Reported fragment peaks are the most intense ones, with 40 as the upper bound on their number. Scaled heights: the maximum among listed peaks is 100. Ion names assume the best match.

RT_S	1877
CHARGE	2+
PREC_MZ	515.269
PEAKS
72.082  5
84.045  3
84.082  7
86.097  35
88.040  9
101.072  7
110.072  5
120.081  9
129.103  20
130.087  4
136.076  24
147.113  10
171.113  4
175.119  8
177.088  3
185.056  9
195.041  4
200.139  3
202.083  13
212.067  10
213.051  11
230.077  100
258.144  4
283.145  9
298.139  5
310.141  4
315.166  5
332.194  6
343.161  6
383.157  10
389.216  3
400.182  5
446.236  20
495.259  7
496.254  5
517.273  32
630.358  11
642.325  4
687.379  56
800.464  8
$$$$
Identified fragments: 84.05 = immonium Q-NH3, 84.08 = immonium K-NH3, 86.10 = immonium L/I, 88.04 = a1+, 101.07 = immonium Q, 129.10 = y1-H2O+, 130.09 = y1-NH3+, 147.11 = y1+, 171.11 = int IG, 202.08 = a2+, 212.07 = b2-H2O+, 213.05 = b2-NH3+, 230.08 = b2+, 258.14 = y2-NH3+, 315.17 = a3+, 332.19 = y3+, 343.16 = b3+, 383.16 = b4-NH3+, 389.22 = y4+, 400.18 = b4+, 446.24 = y5+, 495.26 = b5-H2O+, 517.27 = y6+, 630.36 = y7+, 687.38 = y8+, 800.46 = y9+
Rank 1: DNIGLAGGGQK
Probability correct: 99%
Mods: none; Formula: C42H72N14O16; Theoretical neutral mass: 1028.5251 Da; Intensity explained: 81%; Backbone bonds with an ion: 8 of 10; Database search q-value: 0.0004; From protein: Uncharacterized protein (Esi_0016_0133, D7FLL6); Protein positions: 118-128; Species: Ectocarpus siliculosus

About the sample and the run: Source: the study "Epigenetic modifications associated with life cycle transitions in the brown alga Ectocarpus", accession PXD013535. Sample from Ectocarpus siliculosus. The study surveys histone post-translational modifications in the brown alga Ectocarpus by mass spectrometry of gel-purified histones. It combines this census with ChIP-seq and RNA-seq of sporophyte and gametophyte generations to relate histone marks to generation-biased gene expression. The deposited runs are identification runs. For digestion, trypsin was used. Fragmentation was carried out by HCD, with Q Exactive HF-X as the instrument.